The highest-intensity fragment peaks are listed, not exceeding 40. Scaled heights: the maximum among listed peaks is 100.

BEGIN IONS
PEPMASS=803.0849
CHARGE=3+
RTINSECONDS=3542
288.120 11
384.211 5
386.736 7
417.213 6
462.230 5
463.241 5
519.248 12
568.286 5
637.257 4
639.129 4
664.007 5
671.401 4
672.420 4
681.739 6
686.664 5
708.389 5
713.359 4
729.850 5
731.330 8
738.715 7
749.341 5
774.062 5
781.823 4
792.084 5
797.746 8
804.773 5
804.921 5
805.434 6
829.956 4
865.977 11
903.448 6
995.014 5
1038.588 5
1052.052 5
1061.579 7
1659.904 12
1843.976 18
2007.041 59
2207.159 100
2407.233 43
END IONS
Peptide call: AESLYNALDESVKNTTPGKEIK
ID confidence: strong
Alternative assignments: none in contention
Modifications: none
Formula: C104H171N27O38
Calculated monoisotopic mass: 2406.2278 Da
Matched intensity: 62%
Bond coverage: 7 of 21
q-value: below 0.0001
Residues the ladder does not order: A1-E2, N6-A7, L8-T15, P17-K22
Fragment assignments: 671.401 = y6; 386.736 = y7++ +T; 829.956 = y15++; 1843.976 = y17 +NA; 2007.041 = y18 +Y; 2207.159 = y20 +SL; 288.120 = b3 +AES; 749.341 = b7; 995.014 = y18-H2O++; 1052.052 = y19-NH3++; 731.330 = b7-H2O; 2407.233 = precursor

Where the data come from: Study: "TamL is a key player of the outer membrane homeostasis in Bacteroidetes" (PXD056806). Material from Flavobacterium johnsoniae was analysed. Sample details: medium: CYE medium. Cleavage enzyme: trypsin. Spectra from timsTOF Pro.